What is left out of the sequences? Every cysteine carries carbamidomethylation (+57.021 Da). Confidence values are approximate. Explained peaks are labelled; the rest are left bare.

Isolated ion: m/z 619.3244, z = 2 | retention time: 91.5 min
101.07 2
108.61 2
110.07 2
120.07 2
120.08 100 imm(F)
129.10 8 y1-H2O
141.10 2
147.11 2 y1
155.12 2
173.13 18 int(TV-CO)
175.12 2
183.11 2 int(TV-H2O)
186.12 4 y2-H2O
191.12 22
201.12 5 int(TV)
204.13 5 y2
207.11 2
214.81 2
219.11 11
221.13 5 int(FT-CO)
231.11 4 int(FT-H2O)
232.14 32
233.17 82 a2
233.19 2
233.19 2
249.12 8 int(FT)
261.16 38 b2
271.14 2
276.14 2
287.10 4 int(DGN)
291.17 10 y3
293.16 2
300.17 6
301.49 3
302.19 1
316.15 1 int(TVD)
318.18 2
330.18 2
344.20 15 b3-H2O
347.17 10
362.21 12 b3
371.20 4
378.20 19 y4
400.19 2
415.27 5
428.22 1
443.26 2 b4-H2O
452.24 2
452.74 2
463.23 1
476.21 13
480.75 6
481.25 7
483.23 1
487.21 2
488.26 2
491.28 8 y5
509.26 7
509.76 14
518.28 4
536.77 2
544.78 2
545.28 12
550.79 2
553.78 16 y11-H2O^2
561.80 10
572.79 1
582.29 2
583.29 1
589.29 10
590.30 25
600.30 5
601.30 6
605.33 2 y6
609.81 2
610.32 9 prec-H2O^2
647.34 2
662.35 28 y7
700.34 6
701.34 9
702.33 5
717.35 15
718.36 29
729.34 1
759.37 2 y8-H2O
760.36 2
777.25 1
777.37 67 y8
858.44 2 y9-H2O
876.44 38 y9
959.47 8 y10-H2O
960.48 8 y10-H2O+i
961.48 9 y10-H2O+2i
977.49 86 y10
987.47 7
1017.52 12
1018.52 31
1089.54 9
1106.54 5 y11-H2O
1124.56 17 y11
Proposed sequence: IFTVDGNLSSGK (confident, 99%)
Precursor mass error: -0.6 ppm
Matched intensity: 62%
Observed mass: 1236.634 Da

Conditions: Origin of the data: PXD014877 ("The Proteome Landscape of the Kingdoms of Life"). The sample: organism: Gallus gallus; fraction: high-pH fraction 7. The protein sample was treated with trypsin for digestion. Data were collected with HCD fragmentation on Q Exactive.